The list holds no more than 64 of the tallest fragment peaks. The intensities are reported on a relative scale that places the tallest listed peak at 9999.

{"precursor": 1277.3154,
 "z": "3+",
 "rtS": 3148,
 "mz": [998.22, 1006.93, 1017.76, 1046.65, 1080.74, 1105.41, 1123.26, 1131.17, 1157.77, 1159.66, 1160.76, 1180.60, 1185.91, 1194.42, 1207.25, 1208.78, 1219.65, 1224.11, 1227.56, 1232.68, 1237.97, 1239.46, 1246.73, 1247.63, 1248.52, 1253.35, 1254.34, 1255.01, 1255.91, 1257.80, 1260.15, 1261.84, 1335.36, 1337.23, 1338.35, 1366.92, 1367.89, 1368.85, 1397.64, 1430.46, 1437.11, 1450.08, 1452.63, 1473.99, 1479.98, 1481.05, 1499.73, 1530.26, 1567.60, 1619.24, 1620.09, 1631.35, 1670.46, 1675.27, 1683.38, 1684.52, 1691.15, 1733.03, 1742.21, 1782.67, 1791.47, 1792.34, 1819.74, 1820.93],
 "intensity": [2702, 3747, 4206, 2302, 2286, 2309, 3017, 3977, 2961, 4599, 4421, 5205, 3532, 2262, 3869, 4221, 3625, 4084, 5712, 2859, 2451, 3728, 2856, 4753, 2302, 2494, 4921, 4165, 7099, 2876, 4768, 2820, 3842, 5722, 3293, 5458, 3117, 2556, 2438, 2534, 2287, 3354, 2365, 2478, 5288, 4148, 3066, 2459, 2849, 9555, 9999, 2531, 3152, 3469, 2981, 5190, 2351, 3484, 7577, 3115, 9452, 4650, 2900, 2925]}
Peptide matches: no confident match

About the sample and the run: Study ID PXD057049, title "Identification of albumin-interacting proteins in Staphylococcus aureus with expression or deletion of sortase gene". The sample is from Staphylococcus aureus. Sample conditions: genotype: srtA deletion; treatment: albumin bait; extract: albumin pull-down. The peptides come from proteins digested with trypsin. Which instrument and fragmentation? LTQ Orbitrap Elite and CID. The fragment scans are low resolution (about ±0.5 m/z).